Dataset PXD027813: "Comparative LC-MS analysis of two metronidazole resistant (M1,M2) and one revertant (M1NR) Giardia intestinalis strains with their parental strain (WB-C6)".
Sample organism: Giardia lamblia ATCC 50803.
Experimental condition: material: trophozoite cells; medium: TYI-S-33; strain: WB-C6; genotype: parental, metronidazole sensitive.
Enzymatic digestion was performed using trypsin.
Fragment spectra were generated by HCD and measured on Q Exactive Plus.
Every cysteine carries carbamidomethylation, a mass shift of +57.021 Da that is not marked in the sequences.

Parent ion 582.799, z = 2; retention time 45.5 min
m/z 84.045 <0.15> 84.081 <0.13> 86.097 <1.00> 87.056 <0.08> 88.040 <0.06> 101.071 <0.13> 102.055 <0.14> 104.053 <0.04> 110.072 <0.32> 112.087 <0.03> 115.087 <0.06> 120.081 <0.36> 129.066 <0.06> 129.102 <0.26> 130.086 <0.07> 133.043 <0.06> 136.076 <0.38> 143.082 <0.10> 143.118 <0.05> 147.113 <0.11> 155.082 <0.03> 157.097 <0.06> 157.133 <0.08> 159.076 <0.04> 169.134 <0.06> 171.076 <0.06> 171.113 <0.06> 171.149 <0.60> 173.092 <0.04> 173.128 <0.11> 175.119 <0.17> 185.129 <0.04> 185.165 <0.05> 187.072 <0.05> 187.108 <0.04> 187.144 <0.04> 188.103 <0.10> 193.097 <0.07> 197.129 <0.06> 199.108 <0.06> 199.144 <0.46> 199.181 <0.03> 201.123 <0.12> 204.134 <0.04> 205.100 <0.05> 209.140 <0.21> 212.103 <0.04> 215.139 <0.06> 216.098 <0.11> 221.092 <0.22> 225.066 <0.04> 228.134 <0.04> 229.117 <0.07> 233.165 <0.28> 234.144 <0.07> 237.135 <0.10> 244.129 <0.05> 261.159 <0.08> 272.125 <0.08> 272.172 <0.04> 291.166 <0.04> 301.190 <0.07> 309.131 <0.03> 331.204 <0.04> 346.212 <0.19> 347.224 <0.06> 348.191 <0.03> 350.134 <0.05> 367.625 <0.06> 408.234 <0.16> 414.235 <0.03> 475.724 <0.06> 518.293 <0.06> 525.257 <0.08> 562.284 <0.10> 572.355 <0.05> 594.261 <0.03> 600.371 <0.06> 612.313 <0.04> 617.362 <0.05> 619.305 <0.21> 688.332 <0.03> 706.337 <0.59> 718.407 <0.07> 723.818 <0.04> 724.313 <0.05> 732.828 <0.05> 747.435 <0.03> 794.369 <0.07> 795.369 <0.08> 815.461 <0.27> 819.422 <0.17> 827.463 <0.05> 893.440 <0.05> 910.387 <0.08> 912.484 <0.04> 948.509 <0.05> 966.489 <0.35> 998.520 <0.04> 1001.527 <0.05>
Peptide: YGEPTVETIR
Reliability: 0.90
Modifications: none; Calculated mass: 1163.5823 Da; Matched intensity: 26%; Bonds covered: 7 of 9; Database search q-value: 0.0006; From protein: Ribosomal protein L7 (GL50803_0019436, A8BRY6); Taxon: Giardia intestinalis; Neutral mass: 1163.583 Da; Peptide ends: one end was not made by the enzyme; Order not fixed by the main ion series: E7-I9
Annotation: 86.10 = imm(L/I), 136.08 = imm(Y), 815.46 = y7, 221.09 = b2, 175.12 = y1, 408.23 = y7^2+, 84.05 = imm(E-H2O), 102.06 = imm(E), 193.10 = a2, 718.41 = y6, 518.29 = y4, 350.13 = b3, 1001.53 = y9, 617.36 = y5, 112.09 = imm(R-NH3)